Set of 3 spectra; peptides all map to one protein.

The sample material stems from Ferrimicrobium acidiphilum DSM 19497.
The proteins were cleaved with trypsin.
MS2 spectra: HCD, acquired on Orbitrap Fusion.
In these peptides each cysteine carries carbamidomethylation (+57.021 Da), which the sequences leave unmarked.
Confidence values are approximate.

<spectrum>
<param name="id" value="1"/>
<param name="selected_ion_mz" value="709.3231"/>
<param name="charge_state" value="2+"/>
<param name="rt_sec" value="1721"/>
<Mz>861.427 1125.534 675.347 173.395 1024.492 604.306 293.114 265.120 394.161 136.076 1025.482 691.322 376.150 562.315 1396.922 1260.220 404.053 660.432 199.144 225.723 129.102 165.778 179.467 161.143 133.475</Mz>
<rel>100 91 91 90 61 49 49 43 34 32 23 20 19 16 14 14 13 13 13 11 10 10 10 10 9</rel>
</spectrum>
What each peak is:
604.306,y(5)
675.347,y(6)
861.427,y(7)
1024.492,y(8)
1125.534,y(9)
293.114,b(2)
394.161,b(3)
376.150,b(3)-H2O
265.120,a(2)
136.076,imm. Y
Candidate: YETYWATQAER, near certain

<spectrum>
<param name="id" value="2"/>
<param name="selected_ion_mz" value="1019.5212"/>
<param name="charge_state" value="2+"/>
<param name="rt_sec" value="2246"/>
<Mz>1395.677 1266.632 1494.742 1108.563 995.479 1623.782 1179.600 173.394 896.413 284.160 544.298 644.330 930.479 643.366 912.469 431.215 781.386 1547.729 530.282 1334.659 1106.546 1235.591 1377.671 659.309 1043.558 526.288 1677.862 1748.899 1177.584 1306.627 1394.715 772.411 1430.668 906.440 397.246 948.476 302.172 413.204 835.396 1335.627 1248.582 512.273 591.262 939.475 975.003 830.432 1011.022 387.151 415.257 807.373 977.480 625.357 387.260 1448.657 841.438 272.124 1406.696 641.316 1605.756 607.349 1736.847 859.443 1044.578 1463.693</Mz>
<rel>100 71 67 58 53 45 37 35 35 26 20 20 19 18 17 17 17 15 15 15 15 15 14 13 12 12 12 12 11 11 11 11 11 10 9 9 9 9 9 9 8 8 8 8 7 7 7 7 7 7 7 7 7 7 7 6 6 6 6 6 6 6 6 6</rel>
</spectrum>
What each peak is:
644.330,y(7)
781.386,y(8)
896.413,y(9)
995.479,y(10)
1108.563,y(11)
1179.600,y(12)
1266.632,y(13)
1395.677,y(14)
1494.742,y(15)
1623.782,y(16)
1736.847,y(17)
302.172,b(3)
415.257,b(4)
544.298,b(5)
643.366,b(6)
772.411,b(7)
859.443,b(8)
930.479,b(9)
1043.558,b(10)
1394.715,b(13)
1677.862,b(16)
1748.899,b(17)
939.475,b(18)^2+
975.003,b(19)^2+
272.124,y(3)-H2O
977.480,y(10)-H2O
1377.671,y(14)-H2O
1605.756,y(16)-H2O
284.160,b(3)-H2O
397.246,b(4)-H2O
526.288,b(5)-H2O
625.357,b(6)-H2O
841.438,b(8)-H2O
912.469,b(9)-H2O
830.432,b(16)-H2O^2+
387.260,a(4)
1011.022,parent-NH3^2+
431.215,internal-STLE
Candidate: ISTLEVESALVDHPSVAEAA, near certain

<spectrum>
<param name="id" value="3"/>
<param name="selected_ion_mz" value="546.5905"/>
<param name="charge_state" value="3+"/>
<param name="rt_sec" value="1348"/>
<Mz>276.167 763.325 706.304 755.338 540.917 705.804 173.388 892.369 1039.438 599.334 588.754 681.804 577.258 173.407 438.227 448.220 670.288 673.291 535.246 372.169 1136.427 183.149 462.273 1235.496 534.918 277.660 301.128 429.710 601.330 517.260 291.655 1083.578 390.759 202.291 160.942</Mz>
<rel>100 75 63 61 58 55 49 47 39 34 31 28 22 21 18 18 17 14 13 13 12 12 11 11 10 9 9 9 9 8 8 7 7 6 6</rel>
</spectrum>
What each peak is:
276.167,y(2)
448.220,y(4)
577.258,y(5)
706.304,y(6)
763.325,y(7)
892.369,y(8)
1039.438,y(9)
588.754,y(10)^2+
670.288,y(11)^2+
705.804,y(12)^2+
755.338,y(13)^2+
462.273,b(4)
599.334,b(5)
438.227,b(7)^2+
681.804,b(12)^2+
291.655,b(5)-NH3^2+
429.710,b(7)-NH3^2+
673.291,b(12)-NH3^2+
540.917,parent-NH3^3+
372.169,internal-AYH
Candidate: KVAYHFEGEEGDTR, near certain

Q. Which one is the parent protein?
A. Acetate--CoA ligase (acsA2, A0A0D8FRT3).

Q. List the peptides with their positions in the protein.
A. YETYWATQAER (42-52), KVAYHFEGEEGDTR (96-109), ISTLEVESALVDHPSVAEAA (534-553).

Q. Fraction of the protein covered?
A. Residues covered: 45; residues in the protein: 659; coverage: 7%.